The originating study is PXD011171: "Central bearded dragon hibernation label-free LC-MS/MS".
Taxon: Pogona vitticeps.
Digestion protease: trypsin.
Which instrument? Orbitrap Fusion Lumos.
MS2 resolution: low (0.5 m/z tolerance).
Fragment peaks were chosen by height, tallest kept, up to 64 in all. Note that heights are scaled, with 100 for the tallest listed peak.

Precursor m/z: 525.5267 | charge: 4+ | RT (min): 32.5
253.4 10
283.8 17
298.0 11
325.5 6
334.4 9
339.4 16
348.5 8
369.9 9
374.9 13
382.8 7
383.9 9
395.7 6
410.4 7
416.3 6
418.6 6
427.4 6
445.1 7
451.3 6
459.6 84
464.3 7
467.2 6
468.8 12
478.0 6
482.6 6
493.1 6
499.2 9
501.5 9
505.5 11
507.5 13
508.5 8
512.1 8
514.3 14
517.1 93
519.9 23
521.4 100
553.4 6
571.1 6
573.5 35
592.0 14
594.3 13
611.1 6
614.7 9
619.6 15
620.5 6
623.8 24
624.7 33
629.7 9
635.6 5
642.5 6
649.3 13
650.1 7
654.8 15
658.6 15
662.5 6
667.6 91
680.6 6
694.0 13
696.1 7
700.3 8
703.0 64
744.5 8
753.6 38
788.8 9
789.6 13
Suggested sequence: HGSKLATASTIDHARHGSPR (confidence 99%)
Formula: C87H143N33O28
Theoretical neutral mass: 2098.0780 Da
Error: -0.2 ppm
Bonds covered: 11 of 19
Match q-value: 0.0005
Protein: Myelin basic protein (MBP, A0ABM5GB13)
Position in protein: 145-164
Peaks accounted for: b6(2+) (298.0) | b8(2+) (383.9) | b4 (410.4) | b10(2+) (478.0) | y9(2+) (517.1) | parent-H2O(4+) (521.4) | y5 (553.4) | y10(2+) (573.5) | b12(2+) (592.0) | b6 (594.3) | y11(2+) (623.8) | y19(3+) (654.8) | y12(2+) (667.6) | y13(2+) (703.0) | y14(2+) (753.6) | y15(2+) (788.8)